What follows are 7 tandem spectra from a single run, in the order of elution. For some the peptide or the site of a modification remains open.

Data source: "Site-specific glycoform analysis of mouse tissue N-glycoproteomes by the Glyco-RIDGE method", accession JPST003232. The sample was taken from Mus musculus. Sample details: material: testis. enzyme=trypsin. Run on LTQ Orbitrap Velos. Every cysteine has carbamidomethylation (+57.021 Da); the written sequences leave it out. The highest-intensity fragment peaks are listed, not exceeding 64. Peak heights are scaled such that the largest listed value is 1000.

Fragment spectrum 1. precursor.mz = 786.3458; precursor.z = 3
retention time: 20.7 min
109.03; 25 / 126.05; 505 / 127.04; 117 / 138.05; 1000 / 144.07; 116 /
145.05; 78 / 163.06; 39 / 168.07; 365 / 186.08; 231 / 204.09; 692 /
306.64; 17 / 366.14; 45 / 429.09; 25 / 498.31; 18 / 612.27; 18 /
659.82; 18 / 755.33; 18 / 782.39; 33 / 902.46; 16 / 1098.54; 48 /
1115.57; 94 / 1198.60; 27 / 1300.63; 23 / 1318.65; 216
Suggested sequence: STEVSNHTLK plus an N-glycan near 1241 Da; its composition is open
Reliability: probable
Precursor neutral mass: 2356.016 Da
Interpreted peaks:
y(4): 498.31
b(7): 755.33
ox HexNAc fragment: 138.05
ox HexNAc fragment: 144.07
ox HexNAc-2H2O: 168.07
ox HexNAc-H2O: 186.08
ox HexNAc: 204.09
ox HexHexNAc: 366.14
Y1++: 659.82
Y0: 1115.57
Y1: 1318.65

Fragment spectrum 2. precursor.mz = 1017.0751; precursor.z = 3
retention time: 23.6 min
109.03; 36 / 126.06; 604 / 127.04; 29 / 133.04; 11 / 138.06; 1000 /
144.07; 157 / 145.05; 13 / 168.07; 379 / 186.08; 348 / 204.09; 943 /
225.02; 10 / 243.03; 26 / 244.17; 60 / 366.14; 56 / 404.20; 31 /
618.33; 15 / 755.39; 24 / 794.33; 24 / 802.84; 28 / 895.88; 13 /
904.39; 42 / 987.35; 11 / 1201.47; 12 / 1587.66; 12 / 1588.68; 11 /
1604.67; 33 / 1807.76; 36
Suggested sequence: GSCNTESNHTLCPK, glycosylated (about 1445 Da of glycan, composition uncertain)
Reliability: probable
Precursor neutral mass: 3048.203 Da
Interpreted peaks:
y(2) +PK: 244.17
y(3) +C: 404.20
y(5) +TL: 618.33
y(6) +H: 755.39
b(9): 987.35
b(11) +TL: 1201.47
ox HexNAc fragment: 138.06
ox HexNAc fragment: 144.07
ox HexNAc-2H2O: 168.07
ox HexNAc-H2O: 186.08
ox HexNAc: 204.09
ox HexHexNAc: 366.14
Y0++: 802.84
Y1++: 904.39
Y0: 1604.67
Y1: 1807.76
immonium C(cam): 133.04

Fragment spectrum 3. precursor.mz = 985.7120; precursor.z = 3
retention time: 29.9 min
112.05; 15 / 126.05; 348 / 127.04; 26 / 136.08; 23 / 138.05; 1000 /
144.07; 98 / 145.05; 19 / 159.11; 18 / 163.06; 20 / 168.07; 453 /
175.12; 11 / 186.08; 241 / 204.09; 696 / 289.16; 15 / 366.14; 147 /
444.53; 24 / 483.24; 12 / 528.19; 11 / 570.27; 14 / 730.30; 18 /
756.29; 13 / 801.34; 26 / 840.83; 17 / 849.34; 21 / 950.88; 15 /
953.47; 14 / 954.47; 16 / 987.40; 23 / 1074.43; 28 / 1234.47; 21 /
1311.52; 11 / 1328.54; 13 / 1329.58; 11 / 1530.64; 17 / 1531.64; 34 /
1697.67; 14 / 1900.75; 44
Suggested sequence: SVYN[Glycan:HexNAc3Hex4]CSGEACSGHNR
Reliability: probable
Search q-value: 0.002
Species: Mus musculus
Precursor neutral mass: 2954.114 Da
Interpreted peaks:
y(1) +R: 175.12
y(2) +N: 289.16
y(4) +GH: 483.24
y(5) +S: 570.27
y(6) +C: 730.30
y(7) +A: 801.34
y(9) +GE: 987.40
y(10) +S: 1074.43
y(11) +C: 1234.47
y(13)++ +YN: 756.29
a(2): 159.11
ox HexNAc fragment: 138.05
ox HexNAc fragment: 144.07
ox HexNAc-2H2O: 168.07
ox HexNAc-H2O: 186.08
ox HexNAc: 204.09
ox HexHexNAc: 366.14
ox Hex2HexNAc: 528.19
Y0++: 849.34
Y1++: 950.88
Y0: 1697.67
Y1: 1900.75
immonium Y: 136.08

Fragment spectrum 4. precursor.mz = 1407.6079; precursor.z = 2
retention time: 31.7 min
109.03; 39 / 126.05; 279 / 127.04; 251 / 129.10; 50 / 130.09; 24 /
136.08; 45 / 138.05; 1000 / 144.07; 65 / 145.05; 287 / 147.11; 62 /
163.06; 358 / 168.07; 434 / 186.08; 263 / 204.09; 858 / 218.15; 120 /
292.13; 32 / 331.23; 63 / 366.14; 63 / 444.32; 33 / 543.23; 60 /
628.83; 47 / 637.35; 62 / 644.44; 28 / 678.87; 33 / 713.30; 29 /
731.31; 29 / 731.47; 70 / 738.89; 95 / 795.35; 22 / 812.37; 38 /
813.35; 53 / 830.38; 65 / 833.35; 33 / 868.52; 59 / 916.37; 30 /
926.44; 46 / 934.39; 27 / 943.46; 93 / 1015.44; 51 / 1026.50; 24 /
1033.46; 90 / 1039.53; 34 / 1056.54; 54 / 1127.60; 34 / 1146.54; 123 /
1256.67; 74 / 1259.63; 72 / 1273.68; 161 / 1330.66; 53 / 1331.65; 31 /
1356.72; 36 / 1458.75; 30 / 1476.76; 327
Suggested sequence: YQN[Glycan:HexNAc2Hex7]HSTVIIAK
Reliability: probable
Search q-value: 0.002
Species: Mus musculus
Precursor neutral mass: 2813.201 Da
Interpreted peaks:
y(1) +K: 147.11
y(2) +A: 218.15
y(3) +I: 331.23
y(4) +I: 444.32
y(6) +TV: 644.44
y(7) +S: 731.47
y(8) +H: 868.52
b(2) +YQ: 292.13
b(4) +NH: 543.23
b(6) +ST: 731.31
b(7) +V: 830.38
b(8) +I: 943.46
b(9) +I: 1056.54
y(1)-H2O: 129.10
y(1)-NH3: 130.09
b(6)-H2O: 713.30
b(7)-H2O: 812.37
b(7)-NH3: 813.35
b(8)-NH3: 926.44
b(9)-NH3: 1039.53
ox HexNAc fragment: 138.05
ox HexNAc fragment: 144.07
ox HexNAc-2H2O: 168.07
ox HexNAc-H2O: 186.08
ox HexNAc: 204.09
ox HexHexNAc: 366.14
Y0++: 637.35
Y1++: 738.89
Y0: 1273.68
Y1: 1476.76
immonium Y: 136.08

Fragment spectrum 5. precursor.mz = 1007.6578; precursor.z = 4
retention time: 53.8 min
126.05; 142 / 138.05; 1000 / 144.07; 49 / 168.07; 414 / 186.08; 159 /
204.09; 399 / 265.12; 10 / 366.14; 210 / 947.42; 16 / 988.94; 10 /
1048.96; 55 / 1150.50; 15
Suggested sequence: unknown
Precursor neutral mass: 4026.602 Da

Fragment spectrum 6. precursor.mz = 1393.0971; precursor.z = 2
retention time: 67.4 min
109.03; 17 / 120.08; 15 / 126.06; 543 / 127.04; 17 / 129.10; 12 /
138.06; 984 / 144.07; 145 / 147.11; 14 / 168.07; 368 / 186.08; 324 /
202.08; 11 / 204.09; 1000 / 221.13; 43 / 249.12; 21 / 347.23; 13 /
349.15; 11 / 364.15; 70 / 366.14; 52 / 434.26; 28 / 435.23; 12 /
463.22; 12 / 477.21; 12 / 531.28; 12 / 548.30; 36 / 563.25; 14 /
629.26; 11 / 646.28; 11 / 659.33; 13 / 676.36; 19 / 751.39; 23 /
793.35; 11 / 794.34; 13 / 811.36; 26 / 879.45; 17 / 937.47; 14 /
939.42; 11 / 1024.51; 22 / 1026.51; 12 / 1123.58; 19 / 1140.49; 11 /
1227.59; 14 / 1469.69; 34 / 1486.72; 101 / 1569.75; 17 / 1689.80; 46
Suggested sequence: TFDVSNFQN[Glycan:HexNAc4Hex3]SSIK
Reliability: probable
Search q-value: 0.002
Species: Mus musculus
Precursor neutral mass: 2784.180 Da
Interpreted peaks:
y(1) +K: 147.11
y(3) +SI: 347.23
y(4) +S: 434.26
y(5) +N: 548.30
y(6) +Q: 676.36
y(8) +NF: 937.47
y(9) +S: 1024.51
y(10) +V: 1123.58
b(2) +TF: 249.12
b(3) +D: 364.15
b(4) +V: 463.22
b(7) +SNF: 811.36
b(8) +Q: 939.42
b(10) +NS: 1140.49
y(1)-H2O: 129.10
y(5)-NH3: 531.28
y(6)-NH3: 659.33
b(6)-H2O: 646.28
b(7)-H2O: 793.35
b(7)-NH3: 794.34
a(2): 221.13
a(4): 435.23
ox HexNAc fragment: 138.06
ox HexNAc fragment: 144.07
ox HexNAc-2H2O: 168.07
ox HexNAc-H2O: 186.08
ox HexNAc: 204.09
ox HexHexNAc: 366.14
Y0: 1486.72
Y1: 1689.80
int(SN): 202.08
int(SNF): 349.15
int(SNFQ): 477.21
immonium F: 120.08

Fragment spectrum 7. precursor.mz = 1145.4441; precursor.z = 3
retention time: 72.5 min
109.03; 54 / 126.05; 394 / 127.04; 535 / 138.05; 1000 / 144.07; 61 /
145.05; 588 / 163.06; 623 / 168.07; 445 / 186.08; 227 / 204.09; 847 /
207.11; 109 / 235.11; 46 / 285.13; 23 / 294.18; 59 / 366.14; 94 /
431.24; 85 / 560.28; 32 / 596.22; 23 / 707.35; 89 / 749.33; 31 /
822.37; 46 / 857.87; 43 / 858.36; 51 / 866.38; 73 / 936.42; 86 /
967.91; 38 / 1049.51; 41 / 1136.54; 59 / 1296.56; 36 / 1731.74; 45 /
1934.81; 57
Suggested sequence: SFSN[Glycan:HexNAc2Hex8]CSLNDFEHFK
Reliability: probable
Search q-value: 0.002
Species: Mus musculus
Precursor neutral mass: 3433.310 Da
Interpreted peaks:
y(2) +FK: 294.18
y(3) +H: 431.24
y(4) +E: 560.28
y(5) +F: 707.35
y(6) +D: 822.37
y(7) +N: 936.42
y(8) +L: 1049.51
y(9) +S: 1136.54
y(10) +C: 1296.56
y(12)++ +SN: 749.33
b(2) +SF: 235.11
b(5) +SNC: 596.22
a(2): 207.11
ox HexNAc fragment: 138.05
ox HexNAc fragment: 144.07
ox HexNAc-2H2O: 168.07
ox HexNAc-H2O: 186.08
ox HexNAc: 204.09
ox HexHexNAc: 366.14
Y0++: 866.38
Y1++: 967.91
Y0: 1731.74
Y1: 1934.81
int(HF): 285.13